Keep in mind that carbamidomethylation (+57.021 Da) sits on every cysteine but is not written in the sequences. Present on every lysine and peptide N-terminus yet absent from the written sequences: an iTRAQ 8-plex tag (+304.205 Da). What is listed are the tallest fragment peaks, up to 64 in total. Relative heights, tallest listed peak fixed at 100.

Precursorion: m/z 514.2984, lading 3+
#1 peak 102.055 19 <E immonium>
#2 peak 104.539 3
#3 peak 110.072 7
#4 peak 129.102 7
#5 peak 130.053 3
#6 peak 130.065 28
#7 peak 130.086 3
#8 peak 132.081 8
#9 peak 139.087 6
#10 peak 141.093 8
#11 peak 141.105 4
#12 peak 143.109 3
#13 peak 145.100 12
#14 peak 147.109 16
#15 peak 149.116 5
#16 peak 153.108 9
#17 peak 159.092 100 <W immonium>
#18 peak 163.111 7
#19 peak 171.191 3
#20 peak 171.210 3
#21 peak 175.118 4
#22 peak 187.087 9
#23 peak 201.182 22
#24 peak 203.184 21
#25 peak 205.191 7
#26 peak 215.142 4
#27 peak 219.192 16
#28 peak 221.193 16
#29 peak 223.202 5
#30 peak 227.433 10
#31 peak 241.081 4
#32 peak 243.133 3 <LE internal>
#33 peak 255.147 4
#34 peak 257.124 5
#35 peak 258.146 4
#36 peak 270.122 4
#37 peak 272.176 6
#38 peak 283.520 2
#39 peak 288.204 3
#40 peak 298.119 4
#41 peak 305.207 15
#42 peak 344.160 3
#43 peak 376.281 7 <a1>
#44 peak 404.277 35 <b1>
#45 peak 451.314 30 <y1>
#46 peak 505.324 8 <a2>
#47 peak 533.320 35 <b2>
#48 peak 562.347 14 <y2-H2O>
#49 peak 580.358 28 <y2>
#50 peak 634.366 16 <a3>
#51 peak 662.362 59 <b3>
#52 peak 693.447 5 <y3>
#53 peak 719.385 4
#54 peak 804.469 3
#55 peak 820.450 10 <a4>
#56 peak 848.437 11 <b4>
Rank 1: VEEWLEK
ID confidence: 0.99
Modifications: only the fixed ones
Formula: C57[13C]14H113N15[15N]2O20
Calculated mass: 1539.8758 Da
Mass error: -1.6 ppm
Matched intensity: 55%
Protein: Methionine--tRNA ligase, cytoplasmic (MARS1, A0A8C2S5D8)
Location: 461-467
Residues whose order the peaks leave open: none

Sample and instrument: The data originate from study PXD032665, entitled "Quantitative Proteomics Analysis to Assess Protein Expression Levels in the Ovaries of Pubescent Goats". organism=Capra hircus. The digesting enzyme was trypsin. The experiment used Q Exactive HF as its mass spectrometer.